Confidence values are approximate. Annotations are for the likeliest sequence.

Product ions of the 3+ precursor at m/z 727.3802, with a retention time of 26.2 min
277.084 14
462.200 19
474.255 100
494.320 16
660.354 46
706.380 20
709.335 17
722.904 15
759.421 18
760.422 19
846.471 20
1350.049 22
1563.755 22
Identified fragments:
| m/z | ion |
|---|---|
| 277.084 | b2 |
| 474.255 | y4 |
| 660.354 | y6 |
| 722.904 | y14^2 |
| 759.421 | y7 |
Peptide candidates:
#1 M[Oxidation]ENVFVIGKNSSVVSVPTEK - very likely
Calculated monoisotopic mass: 2179.1195 Da
Precursor error: -0.3 ppm
Cleavages seen: 5 of 19
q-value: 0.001
Precursor neutral mass: 2179.119 Da
Order not shown by the fragments: M1-E2, N3-V6, I7-V13, S15-V16, P17-K20

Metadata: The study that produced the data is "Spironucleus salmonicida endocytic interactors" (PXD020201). The material is from Spironucleus salmonicida. The sample: extract: native anti-HA co-immunoprecipitation eluate. The peptides come from proteins digested with trypsin. Instrument | Orbitrap Fusion Lumos.